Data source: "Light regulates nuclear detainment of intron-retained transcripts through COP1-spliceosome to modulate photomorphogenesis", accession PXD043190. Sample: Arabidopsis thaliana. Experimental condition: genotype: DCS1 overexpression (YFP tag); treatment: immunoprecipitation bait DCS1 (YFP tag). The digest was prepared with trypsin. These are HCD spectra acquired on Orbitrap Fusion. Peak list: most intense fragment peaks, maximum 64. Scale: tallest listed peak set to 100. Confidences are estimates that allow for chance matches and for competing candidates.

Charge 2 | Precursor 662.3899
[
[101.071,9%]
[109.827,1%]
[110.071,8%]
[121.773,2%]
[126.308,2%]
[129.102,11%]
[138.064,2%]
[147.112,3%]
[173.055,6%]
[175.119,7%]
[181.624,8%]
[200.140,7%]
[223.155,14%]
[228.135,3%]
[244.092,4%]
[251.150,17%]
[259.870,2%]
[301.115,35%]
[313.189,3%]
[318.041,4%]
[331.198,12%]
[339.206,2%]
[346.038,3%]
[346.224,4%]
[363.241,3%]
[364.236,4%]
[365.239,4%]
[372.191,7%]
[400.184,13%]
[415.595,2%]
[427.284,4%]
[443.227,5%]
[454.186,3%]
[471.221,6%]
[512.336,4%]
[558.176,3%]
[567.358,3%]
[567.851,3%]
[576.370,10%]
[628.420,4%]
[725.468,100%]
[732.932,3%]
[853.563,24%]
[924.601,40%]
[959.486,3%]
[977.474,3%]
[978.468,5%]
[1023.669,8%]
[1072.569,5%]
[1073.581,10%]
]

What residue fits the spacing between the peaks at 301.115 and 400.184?
The gap amounts to 99.069; the matching residue is valine (V) at residue mass 99.068.

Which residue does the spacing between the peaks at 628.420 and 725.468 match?
The difference is 97.048, which corresponds to proline (P), residue mass 97.053.

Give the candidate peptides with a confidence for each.
1) GDQVAKPGAIIVR [high]

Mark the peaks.
725.468 y7, 924.601 y9, 301.115 b3, 853.563 y8, 400.184 b4, 576.370 y11(2+), 101.071 imm(Q), 1023.669 y10, 175.119 y1, 372.191 a4, 200.140 int(AK), 471.221 b5, 173.055 b2, 443.227 a5, 427.284 y8(2+), 244.092 int(DQ), 512.336 y10(2+), 628.420 y6, 228.135 int(QV), 363.241 y7(2+), 567.851 y11-NH3(2+), 454.186 b5-NH3, 339.206 int(PGAI)

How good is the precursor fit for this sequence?
The calculated value is m/z 662.3908, and the resulting error is -1.3 ppm.

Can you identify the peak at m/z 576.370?
m/z 576.370 is y11(2+): the last 11 residues (QVAKPGAIIVR), charge 2+.